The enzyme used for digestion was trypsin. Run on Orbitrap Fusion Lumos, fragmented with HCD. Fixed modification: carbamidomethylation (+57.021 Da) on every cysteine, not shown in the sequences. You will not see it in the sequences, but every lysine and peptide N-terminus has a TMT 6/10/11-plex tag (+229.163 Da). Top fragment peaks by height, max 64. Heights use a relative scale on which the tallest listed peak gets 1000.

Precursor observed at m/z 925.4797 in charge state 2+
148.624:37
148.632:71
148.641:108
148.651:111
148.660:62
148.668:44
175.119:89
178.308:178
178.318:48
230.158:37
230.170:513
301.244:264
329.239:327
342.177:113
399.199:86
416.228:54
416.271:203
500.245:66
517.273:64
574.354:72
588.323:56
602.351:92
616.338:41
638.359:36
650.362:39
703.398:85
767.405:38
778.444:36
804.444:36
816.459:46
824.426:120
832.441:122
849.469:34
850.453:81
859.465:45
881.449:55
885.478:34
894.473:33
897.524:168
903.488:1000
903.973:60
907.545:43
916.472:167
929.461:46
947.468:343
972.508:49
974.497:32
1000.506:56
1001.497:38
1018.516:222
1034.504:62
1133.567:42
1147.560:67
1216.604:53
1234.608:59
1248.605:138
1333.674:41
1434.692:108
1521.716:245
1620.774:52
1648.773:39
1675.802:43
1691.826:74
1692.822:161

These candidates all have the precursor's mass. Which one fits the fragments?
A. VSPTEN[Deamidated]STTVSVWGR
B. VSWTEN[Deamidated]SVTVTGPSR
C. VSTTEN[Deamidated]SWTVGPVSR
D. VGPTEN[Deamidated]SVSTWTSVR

Option B.

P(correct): 99%
Ion assignments: 175.119 -> y1 +R; 416.228 -> y4 +GPS; 517.273 -> y5 +T; 616.338 -> y6 +V; 816.459 -> y8 +VT; 903.488 -> y9 +S; 1018.516 -> y10 +N[Deamidated]; 1147.560 -> y11 +E; 1248.605 -> y12 +T; 1434.692 -> y13 +W; 1521.716 -> y14 +S; 329.239 -> b1 +V; 416.271 -> b2 +S; 602.351 -> b3 +W; 703.398 -> b4 +T; 832.441 -> b5 +E; 947.468 -> b6 +N[Deamidated]; 1034.504 -> b7 +S; 1133.567 -> b8 +V; 1234.608 -> b9 +T; 1333.674 -> b10 +V; 342.177 -> y3-NH3; 399.199 -> y4-NH3; 500.245 -> y5-NH3; 885.478 -> y9-H2O; 1000.506 -> y10-H2O; 1001.497 -> y10-NH3; 929.461 -> b6-H2O; 1216.604 -> b9-H2O; 301.244 -> a1; 574.354 -> a3; 804.444 -> a5; 916.472 -> prec-H2O++; 230.170 -> tag ion